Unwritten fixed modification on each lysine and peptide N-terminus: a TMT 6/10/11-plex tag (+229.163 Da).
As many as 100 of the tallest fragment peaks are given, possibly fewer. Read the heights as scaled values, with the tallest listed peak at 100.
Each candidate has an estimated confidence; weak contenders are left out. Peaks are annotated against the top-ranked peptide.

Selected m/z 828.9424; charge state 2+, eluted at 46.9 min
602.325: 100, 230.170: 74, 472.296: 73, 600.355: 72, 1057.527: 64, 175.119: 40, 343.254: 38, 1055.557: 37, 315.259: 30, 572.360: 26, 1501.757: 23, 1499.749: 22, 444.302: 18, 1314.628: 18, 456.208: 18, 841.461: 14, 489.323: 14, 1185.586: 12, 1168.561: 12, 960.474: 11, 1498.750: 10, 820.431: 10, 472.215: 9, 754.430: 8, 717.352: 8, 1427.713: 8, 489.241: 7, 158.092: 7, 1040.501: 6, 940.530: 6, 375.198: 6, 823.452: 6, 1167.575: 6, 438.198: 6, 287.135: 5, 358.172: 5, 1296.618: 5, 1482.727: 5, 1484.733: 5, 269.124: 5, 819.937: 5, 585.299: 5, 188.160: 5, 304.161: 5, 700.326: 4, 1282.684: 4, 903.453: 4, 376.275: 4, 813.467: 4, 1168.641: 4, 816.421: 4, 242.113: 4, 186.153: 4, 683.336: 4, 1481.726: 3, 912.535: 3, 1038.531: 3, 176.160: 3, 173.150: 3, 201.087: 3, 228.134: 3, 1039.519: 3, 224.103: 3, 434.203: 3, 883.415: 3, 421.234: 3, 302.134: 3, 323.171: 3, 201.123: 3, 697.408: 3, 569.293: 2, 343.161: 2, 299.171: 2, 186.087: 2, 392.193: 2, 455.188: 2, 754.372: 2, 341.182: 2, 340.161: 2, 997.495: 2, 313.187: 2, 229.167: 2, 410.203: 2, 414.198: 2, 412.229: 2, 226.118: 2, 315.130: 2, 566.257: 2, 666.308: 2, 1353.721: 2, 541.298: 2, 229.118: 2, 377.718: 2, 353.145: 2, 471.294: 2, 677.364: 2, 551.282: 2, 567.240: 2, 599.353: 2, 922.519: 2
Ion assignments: 175.119 (y1); 304.161 (y2); 375.198 (y3); 489.241 (y4); 602.325 (y5); 717.352 (y6); 816.421 (y7); 903.453 (y8); 960.474 (y9); 1057.527 (y10); 1185.586 (y11); 1314.628 (y12); 343.254 (b1); 472.296 (b2); 600.355 (b3); 697.408 (b4); 754.430 (b5); 841.461 (b6); 940.530 (b7); 1055.557 (b8); 1168.641 (b9); 1282.684 (b10); 1353.721 (b11); 158.092 (y1-NH3); 287.135 (y2-NH3); 358.172 (y3-NH3); 472.215 (y4-NH3); 585.299 (y5-NH3); 700.326 (y6-NH3); 1039.519 (y10-H2O); 1040.501 (y10-NH3); 1167.575 (y11-H2O); 1168.561 (y11-NH3); 1296.618 (y12-H2O); 823.452 (b6-H2O); 922.519 (b7-H2O); 1038.531 (b8-NH3); 315.259 (a1); 444.302 (a2); 572.360 (a3); 813.467 (a6); 912.535 (a7); 819.937 (p-H2O++); 820.431 (p-NH3++); 186.087 (internal-NA); 201.087 (internal-AE); 201.123 (internal-DL-CO); 224.103 (internal-PGS-H2O); 226.118 (internal-QP); 228.134 (internal-LN); 229.118 (internal-DL); 242.113 (internal-PGS); 299.171 (internal-LNA); 302.134 (internal-SVD); 315.130 (internal-NAE); 341.182 (internal-PGSV); 343.161 (internal-DLN); 414.198 (internal-DLNA); 456.208 (internal-PGSVD); 569.293 (internal-PGSVDL); 230.170 (intact tag)
Putative peptide: LEQPGSVDLNAER (0.99)
Formula: C67[13C]4H118N19[15N]O25
Calculated mass: 1655.8682 Da
Error: +1.3 ppm
Matched intensity: 83%
Cleavages seen: 12 of 12
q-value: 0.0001
Neutral mass: 1655.870 Da
Order not shown by the fragments: none

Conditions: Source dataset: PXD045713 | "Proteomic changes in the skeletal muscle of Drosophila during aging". The sample was obtained from Drosophila melanogaster. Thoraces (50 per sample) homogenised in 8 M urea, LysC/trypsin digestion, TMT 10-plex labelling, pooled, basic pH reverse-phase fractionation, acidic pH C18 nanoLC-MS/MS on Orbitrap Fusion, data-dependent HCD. Sample details: run type: fraction series; strain: w1118; material: thorax (skeletal muscle), male; mixed conditions: age 1 week and 8 weeks; fraction: 6. Enzyme used for proteolysis: trypsin. Tandem mass spectra were obtained on Orbitrap Fusion by means of HCD fragmentation.